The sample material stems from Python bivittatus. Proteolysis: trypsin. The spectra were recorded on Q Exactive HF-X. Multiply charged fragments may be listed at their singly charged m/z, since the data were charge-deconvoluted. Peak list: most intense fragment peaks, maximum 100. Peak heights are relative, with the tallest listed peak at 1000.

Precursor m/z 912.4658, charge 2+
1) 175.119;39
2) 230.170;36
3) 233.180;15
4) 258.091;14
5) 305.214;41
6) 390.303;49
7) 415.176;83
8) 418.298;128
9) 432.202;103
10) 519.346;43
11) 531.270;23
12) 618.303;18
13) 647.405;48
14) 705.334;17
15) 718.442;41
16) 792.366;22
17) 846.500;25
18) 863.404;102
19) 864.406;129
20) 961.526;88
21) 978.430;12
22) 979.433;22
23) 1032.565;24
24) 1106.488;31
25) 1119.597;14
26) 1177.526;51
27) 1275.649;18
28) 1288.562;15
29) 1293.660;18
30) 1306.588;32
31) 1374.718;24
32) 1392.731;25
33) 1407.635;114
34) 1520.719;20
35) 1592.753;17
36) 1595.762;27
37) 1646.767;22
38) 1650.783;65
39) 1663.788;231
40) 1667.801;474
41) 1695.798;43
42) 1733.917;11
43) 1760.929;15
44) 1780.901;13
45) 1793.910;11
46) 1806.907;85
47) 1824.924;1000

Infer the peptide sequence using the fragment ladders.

Precursor at m/z 912.4658 and 2+, hence neutral mass 1822.917 Da.

Series: y; read from: C-terminus; start: water plus a proton (19.018):
y1 175.119: +156.101 = R
y3 432.202: +257.083 = a mass that would fit C(+57.02) + P, or E + Q
y4 531.270: +99.068 = V
y5 618.303: +87.033 = S
y6 705.334: +87.031 = S
y7 792.366: +87.032 = S
y8 863.404: +71.038 = A
y9 978.430: +115.026 = perhaps D
y10 1106.488: +128.058 = Q
y11 1177.526: +71.038 = A
Interval from the last y ion to the full peptide (MH+): 646.40 = a mass that would fit R + W, after taking off the terminal +304.21

The b ladder begins at 1.007 (a proton) and is read from the N-terminus:
b1 418.298: +417.291 = L/I with the terminal +304.21
b2 519.346: +101.048 = T
b3 647.405: +128.059 = Q
b4 718.442: +71.037 = A
b5 846.500: +128.058 = Q
b6 961.526: +115.026 = perhaps D
b7 1032.565: +71.039 = A
b8 1119.597: +87.032 = S
b10 1293.660: +174.063 = perhaps S + S
b11 1392.731: +99.071 = V
From: last b ion; to: whole peptide (MH+ - H2O); difference: 413.18 = an unassigned stretch

Putting the steps together: [+304.2071]-LTQAQ{115.026}ASSSV{257.083}R. This is not a full sequence. Leu and Ile weigh the same, so both are written L.

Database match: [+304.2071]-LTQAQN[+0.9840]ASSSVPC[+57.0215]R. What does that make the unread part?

Gap 115.026 -> N[+0.9840] (115.027)
Gap 257.083 -> PC[+57.0215] (257.083)
The peptide's calculated mass is 1822.917 Da.

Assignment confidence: 99%
What each peak is:
175.119: y1
305.214: whole tag
390.303: a1
415.176: y3-NH3
418.298: b1
432.202: y3
519.346: b2
531.270: y4
618.303: y5
647.405: b3
705.334: y6
718.442: b4
792.366: y7
846.500: b5
863.404: y8
961.526: b6
978.430: y9
1032.565: b7
1106.488: y10
1119.597: b8
1177.526: y11
1275.649: b10-H2O
1288.562: y12-NH3
1293.660: b10
1374.718: b11-H2O
1392.731: b11